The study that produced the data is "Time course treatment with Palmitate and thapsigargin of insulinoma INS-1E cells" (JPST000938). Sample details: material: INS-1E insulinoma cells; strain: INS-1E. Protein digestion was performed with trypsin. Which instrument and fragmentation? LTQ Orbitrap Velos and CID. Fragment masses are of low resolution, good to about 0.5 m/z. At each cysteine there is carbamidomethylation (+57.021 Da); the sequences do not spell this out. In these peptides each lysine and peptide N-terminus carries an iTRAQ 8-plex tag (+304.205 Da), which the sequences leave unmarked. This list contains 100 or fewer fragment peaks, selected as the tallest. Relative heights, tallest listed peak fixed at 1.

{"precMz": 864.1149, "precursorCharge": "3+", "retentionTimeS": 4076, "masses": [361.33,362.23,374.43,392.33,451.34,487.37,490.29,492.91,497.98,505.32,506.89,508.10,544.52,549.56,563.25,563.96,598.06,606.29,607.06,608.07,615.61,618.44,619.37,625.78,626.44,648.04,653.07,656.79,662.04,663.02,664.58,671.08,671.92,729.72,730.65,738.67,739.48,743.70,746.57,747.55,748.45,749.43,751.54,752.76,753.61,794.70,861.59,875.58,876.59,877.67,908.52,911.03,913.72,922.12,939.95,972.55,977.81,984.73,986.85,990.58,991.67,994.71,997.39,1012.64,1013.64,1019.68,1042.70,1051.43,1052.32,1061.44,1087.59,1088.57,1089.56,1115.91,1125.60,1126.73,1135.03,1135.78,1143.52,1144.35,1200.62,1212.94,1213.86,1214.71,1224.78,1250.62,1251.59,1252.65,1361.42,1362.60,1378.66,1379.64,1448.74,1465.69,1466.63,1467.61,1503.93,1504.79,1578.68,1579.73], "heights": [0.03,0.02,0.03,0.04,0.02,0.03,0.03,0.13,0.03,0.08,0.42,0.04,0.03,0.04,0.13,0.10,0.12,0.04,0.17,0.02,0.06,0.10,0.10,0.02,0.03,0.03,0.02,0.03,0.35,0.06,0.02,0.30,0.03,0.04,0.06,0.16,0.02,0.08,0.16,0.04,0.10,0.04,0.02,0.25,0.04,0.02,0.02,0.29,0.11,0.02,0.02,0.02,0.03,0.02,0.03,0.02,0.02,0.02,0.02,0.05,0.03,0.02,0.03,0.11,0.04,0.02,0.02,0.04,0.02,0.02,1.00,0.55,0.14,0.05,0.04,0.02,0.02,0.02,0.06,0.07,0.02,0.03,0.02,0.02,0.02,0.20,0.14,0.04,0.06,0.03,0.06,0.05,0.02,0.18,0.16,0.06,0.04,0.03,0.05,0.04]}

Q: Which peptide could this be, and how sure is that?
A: SLLQEHLSQYPEIEEEVSR
Match confidence: confident
Competing matches: nothing close

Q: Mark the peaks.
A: 361.33 y3, 490.29 y4, 619.37 y5, 748.45 y6, 990.58 y8, 1087.59 y9, 544.52 y9 2+, 1250.62 y10, 625.78 y10 2+, 1378.66 y11, 1465.69 y12, 392.33 b1, 505.32 b2, 618.44 b3, 746.57 b4, 875.58 b5, 1012.64 b6, 506.89 b6 2+, 563.25 b7 2+, 607.06 b8 2+, 671.08 b9 2+, 1503.93 b10, 752.76 b10 2+, 922.12 b13 2+, 972.55 y8-H2O, 1448.74 y12-NH3, 487.37 b2-H2O, 598.06 b8-H2O 2+, 662.04 b9-H2O 2+, 747.55 b4 iso1, 749.43 y6 iso1, 876.59 b5 iso1, 991.67 y8 iso1, 1013.64 b6 iso1, 1088.57 y9 iso1, 1251.59 y10 iso1, 1379.64 y11 iso1, 1466.63 y12 iso1, 1504.79 b10 iso1

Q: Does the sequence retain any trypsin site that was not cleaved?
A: No.

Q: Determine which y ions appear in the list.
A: y3, y4, y5, y6, y8, y9, y10, y11 and y12.

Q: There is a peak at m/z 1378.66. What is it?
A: m/z 1378.66 = y11; the last 11 residues (QYPEIEEEVSR), charge 1+.

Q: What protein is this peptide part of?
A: NADH dehydrogenase [ubiquinone] 1 alpha subcomplex assembly factor 4 (Ndufaf4, Q9NQR8, Rattus norvegicus), residues 38 to 56; number of other genes with the same peptide: 1.